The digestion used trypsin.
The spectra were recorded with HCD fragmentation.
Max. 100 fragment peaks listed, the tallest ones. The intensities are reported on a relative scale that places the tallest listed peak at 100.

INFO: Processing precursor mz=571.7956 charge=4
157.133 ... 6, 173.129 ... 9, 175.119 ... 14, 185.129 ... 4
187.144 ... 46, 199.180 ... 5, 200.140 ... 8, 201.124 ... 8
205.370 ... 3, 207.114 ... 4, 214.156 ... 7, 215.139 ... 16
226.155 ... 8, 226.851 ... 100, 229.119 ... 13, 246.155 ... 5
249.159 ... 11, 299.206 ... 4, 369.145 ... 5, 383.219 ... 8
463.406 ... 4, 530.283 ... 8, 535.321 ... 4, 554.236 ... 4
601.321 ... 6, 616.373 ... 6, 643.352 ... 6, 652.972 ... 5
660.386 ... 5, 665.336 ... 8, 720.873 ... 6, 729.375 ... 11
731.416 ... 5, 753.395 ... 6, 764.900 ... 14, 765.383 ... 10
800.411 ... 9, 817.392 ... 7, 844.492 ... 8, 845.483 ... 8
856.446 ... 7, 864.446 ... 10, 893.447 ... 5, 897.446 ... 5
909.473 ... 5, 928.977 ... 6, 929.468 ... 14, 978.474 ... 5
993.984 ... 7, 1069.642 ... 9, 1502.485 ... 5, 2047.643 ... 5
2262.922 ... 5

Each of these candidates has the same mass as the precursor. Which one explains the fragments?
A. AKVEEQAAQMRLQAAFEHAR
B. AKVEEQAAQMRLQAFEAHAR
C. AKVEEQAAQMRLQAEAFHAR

The answer is C.

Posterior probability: 0.99
Assigned peaks:
mz,ion
175.119,y1
929.468,y8
764.900,y13++
729.375,y12++
864.446,y15++
800.411,y14++
383.219,y3
530.283,y4
665.336,y11++
200.140,b2
720.873,y12-NH3++
601.321,y5
928.977,y16++
246.155,y2
299.206,b3